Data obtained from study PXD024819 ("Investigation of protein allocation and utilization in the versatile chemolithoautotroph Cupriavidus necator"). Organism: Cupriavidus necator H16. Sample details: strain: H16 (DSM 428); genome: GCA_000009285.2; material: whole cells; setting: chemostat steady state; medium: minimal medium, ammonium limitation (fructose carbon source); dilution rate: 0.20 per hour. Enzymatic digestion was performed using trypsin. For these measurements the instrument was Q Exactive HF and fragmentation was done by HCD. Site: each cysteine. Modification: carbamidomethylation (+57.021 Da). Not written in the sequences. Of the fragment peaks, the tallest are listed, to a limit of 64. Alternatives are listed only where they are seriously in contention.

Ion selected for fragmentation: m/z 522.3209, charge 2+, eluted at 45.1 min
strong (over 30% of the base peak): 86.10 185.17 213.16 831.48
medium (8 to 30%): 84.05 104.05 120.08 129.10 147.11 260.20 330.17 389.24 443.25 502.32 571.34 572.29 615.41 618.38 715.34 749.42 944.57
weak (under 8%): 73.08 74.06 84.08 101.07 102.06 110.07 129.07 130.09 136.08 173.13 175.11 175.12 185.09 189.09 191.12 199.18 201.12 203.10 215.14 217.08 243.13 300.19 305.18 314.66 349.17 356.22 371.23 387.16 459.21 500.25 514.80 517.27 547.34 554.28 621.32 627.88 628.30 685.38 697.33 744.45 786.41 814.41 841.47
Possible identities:
* VLSEIIEIK [0.99]
PTMs: none
Molecular formula: C48H86N10O15
Error: -0.2 ppm
Share of listed intensity explained: 68%
Source protein: CpaF family protein (trbB, Q7WWY3)
Position in protein: 328-336
Protein's organism: Cupriavidus necator
Fragment assignments: 185.17 = a2, 86.10 = imm L/I, 831.48 = y7, 213.16 = b2, 260.20 = y2, 330.17 = int(LSE), 147.11 = y1, 84.05 = imm E-H2O, 502.32 = y4, 615.41 = y5, 389.24 = y3, 944.57 = y8, 443.25 = int(LSEI), 129.10 = y1-H2O, 201.12 = int(LS), 744.45 = y6, 371.23 = y3-H2O, 217.08 = int(SE), 130.09 = y1-NH3, 356.22 = int(EII), 243.13 = int(EI), 84.08 = imm K-NH3, 102.06 = imm E, 215.14 = int(EI-CO), 173.13 = int(LS-CO), 189.09 = int(SE-CO), 300.19 = b3